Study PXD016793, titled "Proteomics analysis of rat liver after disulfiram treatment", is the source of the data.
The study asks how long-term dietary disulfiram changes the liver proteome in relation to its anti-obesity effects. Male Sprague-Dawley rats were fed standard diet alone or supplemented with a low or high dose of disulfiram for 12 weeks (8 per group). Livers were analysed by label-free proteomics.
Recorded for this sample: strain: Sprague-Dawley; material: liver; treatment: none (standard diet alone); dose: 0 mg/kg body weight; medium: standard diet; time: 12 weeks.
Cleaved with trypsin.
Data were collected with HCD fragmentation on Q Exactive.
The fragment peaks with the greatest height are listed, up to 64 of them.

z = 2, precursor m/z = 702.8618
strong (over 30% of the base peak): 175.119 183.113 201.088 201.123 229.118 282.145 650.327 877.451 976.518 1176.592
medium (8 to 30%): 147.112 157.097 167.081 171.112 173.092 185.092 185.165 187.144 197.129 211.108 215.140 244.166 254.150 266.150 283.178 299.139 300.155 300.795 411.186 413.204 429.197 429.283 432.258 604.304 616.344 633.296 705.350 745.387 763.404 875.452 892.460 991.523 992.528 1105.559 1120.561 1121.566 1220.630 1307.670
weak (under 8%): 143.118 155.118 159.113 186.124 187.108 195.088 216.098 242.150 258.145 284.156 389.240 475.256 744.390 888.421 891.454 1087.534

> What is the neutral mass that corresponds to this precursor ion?
The value is 1403.709 Da, the product of (m/z − 1.00728) and 2.

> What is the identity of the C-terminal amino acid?
Arginine (R).

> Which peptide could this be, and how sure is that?
EVAEVNLW[+31.9898]GTVR, probability 0.90

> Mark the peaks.
175.119	y1
432.258	y4
650.327	y5
763.404	y6
877.451	y7
976.518	y8
1105.559	y9
1176.592	y10
229.118	b2
300.155	b3
429.197	b4
633.296	y5-NH3
211.108	b2-H2O
282.145	b3-H2O
411.186	b4-H2O
201.123	a2
143.118	internal VA-CO
171.112	internal VA
173.092	internal AE-CO
201.088	internal AE
258.145	internal GTV

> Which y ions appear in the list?
y1, y4, y5, y6, y7, y8, y9 and y10.

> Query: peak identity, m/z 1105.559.
m/z 1105.559, ion y9, the last 9 residues (EVNLWGTVR), charge 1+.

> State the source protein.
D-beta-hydroxybutyrate dehydrogenase, mitochondrial (Bdh1, P29147), residues 163 to 174.